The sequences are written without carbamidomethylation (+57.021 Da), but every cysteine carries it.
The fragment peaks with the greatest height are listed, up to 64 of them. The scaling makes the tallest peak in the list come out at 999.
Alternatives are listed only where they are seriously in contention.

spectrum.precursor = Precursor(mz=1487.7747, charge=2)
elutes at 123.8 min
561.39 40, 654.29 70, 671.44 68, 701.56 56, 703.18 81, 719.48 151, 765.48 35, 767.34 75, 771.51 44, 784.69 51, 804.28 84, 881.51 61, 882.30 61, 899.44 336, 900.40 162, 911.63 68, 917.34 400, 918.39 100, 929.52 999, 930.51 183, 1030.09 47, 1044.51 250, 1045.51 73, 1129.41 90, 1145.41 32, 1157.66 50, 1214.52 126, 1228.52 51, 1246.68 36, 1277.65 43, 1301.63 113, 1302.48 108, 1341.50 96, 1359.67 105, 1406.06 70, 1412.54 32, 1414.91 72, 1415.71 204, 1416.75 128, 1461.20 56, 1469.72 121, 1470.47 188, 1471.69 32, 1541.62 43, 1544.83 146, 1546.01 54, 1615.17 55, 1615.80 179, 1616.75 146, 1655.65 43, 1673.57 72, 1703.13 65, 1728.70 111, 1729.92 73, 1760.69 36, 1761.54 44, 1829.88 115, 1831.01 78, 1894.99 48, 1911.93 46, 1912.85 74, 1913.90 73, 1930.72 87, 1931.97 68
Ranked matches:
#1 GFAQALDTIPMTLAENSGLDPIGTLSTLK, almost certain
Modifications: none
Molecular formula: C131H216N32O44S
Theoretical neutral mass: 2973.5369 Da
Precursor mass error: -0.7 ppm
Matched intensity: 70%
Backbone bonds with an ion: 15 of 28
Order not shown by the fragments: G1-D7, P10-M11, P21-I22, G23-T24, L25-K29
What each peak is: 561.39 is y5, 703.18 is b7, 719.48 is y7, 804.28 is b8, 899.44 is b9-H2O, 917.34 is b9, 918.39 is b9 13C, 929.52 is y9, 930.51 is y9 13C, 1044.51 is y10, 1045.51 is y10 13C, 1145.41 is b11, 1157.66 is y11, 1214.52 is y12, 1228.52 is b12-H2O, 1301.63 is y13, 1302.48 is y13 13C, 1341.50 is b13-H2O, 1359.67 is b13, 1412.54 is b14-H2O, 1415.71 is y14, 1416.75 is y14 13C, 1541.62 is b15-H2O, 1544.83 is y15, 1546.01 is y15 13C, 1615.80 is y16, 1616.75 is y16 13C, 1655.65 is b16-H2O, 1728.70 is y17, 1760.69 is b17, 1761.54 is b17 13C, 1829.88 is y18, 1831.01 is y18 13C, 1912.85 is b19-H2O

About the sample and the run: Biological source: Saccharomyces cerevisiae. Experimental condition: material: daughter cells; treatment: alpha-factor synchronization; time: one cell cycle after G1 release; fraction: fraction 2. enzyme=trypsin. Instrument: LTQ Orbitrap. MS2 resolution: low (0.5 m/z tolerance).